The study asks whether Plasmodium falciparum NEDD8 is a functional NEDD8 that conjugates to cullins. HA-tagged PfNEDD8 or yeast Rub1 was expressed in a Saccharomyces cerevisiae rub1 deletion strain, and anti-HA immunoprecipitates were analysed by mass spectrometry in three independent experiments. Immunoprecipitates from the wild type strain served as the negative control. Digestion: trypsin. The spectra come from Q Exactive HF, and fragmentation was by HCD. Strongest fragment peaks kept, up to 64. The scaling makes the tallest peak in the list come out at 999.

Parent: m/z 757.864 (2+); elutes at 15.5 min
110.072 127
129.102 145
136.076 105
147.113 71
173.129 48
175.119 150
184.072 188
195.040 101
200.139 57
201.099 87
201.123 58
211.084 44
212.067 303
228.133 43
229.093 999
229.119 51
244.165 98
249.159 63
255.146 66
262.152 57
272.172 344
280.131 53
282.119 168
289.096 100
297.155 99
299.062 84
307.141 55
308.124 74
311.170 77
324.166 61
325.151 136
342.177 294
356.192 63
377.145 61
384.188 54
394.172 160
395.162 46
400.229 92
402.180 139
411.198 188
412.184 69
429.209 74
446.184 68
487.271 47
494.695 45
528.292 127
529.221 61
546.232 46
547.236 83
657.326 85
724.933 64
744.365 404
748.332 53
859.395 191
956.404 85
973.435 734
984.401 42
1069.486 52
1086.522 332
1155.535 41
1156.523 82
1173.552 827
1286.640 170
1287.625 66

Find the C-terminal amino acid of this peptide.
Arginine, i.e. R.

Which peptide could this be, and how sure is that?
NNLSINDSEQQPR (secure)

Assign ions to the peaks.
173.129 [int. LS-CO], 175.119 [y1], 200.139 [int. NL-CO], 201.099 [a2], 201.123 [int. LS], 211.084 [b2-H2O], 212.067 [b2-NH3], 228.133 [int. NL], 229.093 [b2], 255.146 [y2-NH3], 272.172 [y2], 324.166 [b3-H2O], 325.151 [b3-NH3], 342.177 [b3], 400.229 [y3], 411.198 [b4-H2O], 412.184 [b4-NH3], 429.209 [b4], 528.292 [y4], 657.326 [y5], 744.365 [y6], 859.395 [y7], 956.404 [y8-NH3], 973.435 [y8], 1069.486 [y9-NH3], 1086.522 [y9], 1155.535 [y10-H2O], 1156.523 [y10-NH3], 1173.552 [y10], 1286.640 [y11]

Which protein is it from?
Single-stranded nucleic acid-binding protein (SBP1, P10080), residues 13 to 25.

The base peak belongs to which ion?
m/z 229.093 is identified as b2, representing the first 2 residues (NN), charge 1+.